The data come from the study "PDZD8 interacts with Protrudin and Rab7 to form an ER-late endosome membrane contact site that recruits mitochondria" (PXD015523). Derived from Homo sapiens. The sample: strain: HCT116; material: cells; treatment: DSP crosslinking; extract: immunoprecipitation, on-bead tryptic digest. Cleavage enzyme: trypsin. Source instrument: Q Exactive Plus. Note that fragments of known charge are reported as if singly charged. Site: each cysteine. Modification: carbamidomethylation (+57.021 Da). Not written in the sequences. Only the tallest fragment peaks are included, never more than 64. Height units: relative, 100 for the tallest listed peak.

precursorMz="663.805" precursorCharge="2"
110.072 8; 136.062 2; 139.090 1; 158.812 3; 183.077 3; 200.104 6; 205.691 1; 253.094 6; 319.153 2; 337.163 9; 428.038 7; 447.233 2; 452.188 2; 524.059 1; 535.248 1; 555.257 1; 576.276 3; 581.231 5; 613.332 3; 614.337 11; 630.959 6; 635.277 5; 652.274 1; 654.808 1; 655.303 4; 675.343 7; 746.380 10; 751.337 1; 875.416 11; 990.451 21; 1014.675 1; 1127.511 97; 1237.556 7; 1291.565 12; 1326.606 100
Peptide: ELDMYVEWNK [90%]
Calculated mass: 1325.5962 Da
Intensity explained: 32%
Protein: Fidgetin (FIGN, Q5HY92)
Residues: 744-753
Taxon: Homo sapiens
Precursor neutral mass: 1325.595 Da
Interpreted peaks:
447.233 y_3
576.276 y_4
654.808 parent-H2O 2+
675.343 y_5
751.337 b_6
1326.606 parent